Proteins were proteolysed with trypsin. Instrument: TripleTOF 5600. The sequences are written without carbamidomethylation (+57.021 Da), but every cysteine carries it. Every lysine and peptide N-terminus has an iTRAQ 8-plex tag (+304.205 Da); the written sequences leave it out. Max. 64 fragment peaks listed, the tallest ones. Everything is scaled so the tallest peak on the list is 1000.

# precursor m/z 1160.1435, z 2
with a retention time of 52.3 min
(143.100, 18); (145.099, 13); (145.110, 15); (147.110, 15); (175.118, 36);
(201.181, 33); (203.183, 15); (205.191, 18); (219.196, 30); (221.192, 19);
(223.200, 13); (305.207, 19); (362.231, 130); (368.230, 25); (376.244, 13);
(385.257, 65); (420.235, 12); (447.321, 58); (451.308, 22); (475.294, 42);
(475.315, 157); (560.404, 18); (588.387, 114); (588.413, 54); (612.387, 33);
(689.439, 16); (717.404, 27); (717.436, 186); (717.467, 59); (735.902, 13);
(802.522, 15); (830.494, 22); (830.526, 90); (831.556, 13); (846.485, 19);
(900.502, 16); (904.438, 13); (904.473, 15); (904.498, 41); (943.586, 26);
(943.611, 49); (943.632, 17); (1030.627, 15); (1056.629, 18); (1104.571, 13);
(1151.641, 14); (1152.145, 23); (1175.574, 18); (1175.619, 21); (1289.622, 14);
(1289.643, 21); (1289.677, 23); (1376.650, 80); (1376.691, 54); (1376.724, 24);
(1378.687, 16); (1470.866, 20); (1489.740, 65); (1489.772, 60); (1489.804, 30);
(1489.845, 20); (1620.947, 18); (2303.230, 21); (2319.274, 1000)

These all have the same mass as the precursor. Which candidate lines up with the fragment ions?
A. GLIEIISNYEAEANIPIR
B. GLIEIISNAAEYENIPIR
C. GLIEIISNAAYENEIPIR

Choice B, GLIEIISNAAEYENIPIR.

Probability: 0.99
Peak labels:
y1+	175.12
b1+	362.23
y3-NH3+	368.23
y3+	385.26
a2+	447.32
b2+	475.32
a3+	560.40
b3+	588.41
y5+	612.39
b4+	717.44
b5+	830.53
y7+	904.50
b6+	943.61
b7+	1030.63
y9+	1104.57
prec-NH3++	1151.64
prec-NH3++ isotope	1152.15
y10+	1175.62
y11+	1289.64
y12+	1376.69
y13+	1489.77
prec+	2319.27